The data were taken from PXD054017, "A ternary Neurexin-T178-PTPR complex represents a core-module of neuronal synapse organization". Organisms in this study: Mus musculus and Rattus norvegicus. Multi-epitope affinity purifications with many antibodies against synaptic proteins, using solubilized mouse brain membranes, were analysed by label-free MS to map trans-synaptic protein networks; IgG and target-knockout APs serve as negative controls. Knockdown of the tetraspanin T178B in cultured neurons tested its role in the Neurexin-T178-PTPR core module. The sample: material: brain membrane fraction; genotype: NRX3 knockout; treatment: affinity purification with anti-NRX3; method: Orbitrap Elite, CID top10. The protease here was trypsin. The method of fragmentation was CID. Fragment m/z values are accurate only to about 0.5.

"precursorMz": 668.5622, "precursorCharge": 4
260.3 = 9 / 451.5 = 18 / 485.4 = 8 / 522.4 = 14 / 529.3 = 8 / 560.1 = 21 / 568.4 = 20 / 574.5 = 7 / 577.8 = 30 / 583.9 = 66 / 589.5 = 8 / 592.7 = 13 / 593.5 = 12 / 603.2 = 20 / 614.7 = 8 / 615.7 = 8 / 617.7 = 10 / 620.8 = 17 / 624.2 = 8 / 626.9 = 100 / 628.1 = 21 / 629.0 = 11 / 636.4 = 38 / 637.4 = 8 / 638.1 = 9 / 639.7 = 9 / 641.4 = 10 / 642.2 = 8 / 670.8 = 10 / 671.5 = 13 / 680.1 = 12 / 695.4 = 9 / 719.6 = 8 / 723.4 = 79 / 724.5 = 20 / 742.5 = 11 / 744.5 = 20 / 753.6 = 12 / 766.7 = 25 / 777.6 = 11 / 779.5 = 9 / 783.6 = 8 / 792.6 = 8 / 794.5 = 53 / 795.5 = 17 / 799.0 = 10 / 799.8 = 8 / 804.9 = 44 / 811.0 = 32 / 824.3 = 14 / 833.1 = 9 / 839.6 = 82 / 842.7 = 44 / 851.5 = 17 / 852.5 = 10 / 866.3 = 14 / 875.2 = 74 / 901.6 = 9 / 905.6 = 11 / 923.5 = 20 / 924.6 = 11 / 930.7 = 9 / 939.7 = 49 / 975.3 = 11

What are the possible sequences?
* NHHVHLYPWSSFDGAEASNFDIK 0.99

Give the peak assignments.
- 626.9: b16 3+
- 839.6: b14 2+
- 723.4: y6
- 875.2: b15 2+
- 583.9: y11 2+ or b15 3+
- 794.5: y7
- 939.7: b16 2+
- 804.9: b21 3+
- 842.7: b22 3+
- 636.4: y5
- 811.0: b13 2+
- 744.5: y14 2+ or b12-H2O 2+
- 923.5: y8
- 724.5: y6 isotope
- 451.5: b7 2+
- 795.5: y7 isotope
- 522.4: y4
- 680.1: b11 2+
- 753.6: b12 2+
- 975.3: b17 2+
- 924.6: y8 isotope
- 901.6: b7
- 260.3: y2
- 637.4: y5 isotope